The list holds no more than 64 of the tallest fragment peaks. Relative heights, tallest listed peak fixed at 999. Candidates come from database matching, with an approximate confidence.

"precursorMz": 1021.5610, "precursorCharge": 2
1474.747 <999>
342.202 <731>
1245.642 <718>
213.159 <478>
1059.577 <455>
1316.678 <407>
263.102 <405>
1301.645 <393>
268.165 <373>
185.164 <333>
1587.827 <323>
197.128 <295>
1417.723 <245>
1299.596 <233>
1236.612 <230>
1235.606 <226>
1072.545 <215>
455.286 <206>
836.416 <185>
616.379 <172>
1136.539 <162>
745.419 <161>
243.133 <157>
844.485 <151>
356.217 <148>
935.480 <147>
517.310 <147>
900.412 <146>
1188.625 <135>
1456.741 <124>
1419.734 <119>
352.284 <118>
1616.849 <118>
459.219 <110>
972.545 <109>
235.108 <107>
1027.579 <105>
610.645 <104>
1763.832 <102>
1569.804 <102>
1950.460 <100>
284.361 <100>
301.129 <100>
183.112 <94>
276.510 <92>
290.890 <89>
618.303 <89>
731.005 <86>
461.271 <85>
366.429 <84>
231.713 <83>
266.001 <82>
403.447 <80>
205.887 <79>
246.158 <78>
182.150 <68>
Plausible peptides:
* VIEILGTAGESQVEVSAIAR: very strong
Error: +0.9 ppm
Intensity explained: 54%
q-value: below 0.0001
Source protein: Ribonuclease R (rnr, Q8KF23)
Observed mass: 2041.107 Da
Labelled peaks:
185.164	a2
213.159	b2
243.133	int IE
246.158	y2
342.202	b3
356.217	int IEI
455.286	b4
517.310	y5
616.379	y6
745.419	y7
844.485	y8
972.545	y9
1059.577	y10
1188.625	y11
1245.642	y12
1316.678	y13
1417.723	y14
1456.741	y15-H2O
1474.747	y15
1587.827	y16

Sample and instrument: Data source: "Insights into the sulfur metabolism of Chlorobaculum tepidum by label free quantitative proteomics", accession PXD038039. Sample source (organism): Chlorobaculum tepidum TLS. Enzyme: trypsin. Tandem mass spectra were obtained by HCD.